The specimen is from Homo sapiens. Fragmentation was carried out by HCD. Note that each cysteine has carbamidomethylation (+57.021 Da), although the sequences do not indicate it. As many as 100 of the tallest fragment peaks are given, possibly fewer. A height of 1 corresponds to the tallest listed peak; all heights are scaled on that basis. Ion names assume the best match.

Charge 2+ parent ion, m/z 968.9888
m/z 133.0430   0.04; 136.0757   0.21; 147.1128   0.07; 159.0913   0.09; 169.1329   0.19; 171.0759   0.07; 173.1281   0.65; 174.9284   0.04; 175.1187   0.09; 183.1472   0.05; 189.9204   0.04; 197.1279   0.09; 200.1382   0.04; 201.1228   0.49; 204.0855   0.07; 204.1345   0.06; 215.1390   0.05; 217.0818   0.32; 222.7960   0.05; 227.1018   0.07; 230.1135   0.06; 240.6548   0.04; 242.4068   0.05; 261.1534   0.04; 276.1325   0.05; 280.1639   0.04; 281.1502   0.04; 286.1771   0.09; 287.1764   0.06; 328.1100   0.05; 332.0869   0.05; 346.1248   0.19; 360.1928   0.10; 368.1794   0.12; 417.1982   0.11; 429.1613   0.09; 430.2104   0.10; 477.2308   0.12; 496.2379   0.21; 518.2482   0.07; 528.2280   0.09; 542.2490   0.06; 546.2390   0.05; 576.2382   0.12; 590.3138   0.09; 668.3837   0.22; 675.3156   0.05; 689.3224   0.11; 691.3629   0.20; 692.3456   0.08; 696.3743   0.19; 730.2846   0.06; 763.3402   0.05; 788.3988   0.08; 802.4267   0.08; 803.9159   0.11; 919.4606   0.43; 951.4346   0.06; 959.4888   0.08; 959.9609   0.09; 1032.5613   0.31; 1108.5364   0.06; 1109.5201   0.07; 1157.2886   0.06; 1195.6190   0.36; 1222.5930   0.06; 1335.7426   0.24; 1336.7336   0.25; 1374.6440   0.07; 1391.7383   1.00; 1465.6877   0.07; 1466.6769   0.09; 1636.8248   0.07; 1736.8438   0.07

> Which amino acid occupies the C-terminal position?
Residue: lysine (K).

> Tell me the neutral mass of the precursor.
1935.963 Da, from (m/z − 1.00728) × 2.

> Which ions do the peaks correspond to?
y1+ +K = 147.1128, y2+ +N = 261.1534, y4+ +SE = 477.2308, y5+ +L = 590.3138, y6+ +T = 691.3629, y9+ +IDL = 1032.5613, y10+ +Y = 1195.6190, y12+ +PV = 1391.7383, y12++ = 696.3743, y15+ +TDE = 1736.8438, b2+ +TV = 201.1228, b4+ +TD = 417.1982, b5+ +E = 546.2390, b5-H2O+ = 528.2280, a2+ = 173.1281, a5+ = 518.2482, internal PV-CO = 169.1329, internal PV = 197.1279, internal LT = 215.1390, internal TD = 217.0818, internal EP = 227.1018, internal TDE = 346.1248, internal PVY = 360.1928, imm. Y = 136.0757

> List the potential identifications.
- TVTDEPVYIDLTLSENK 99%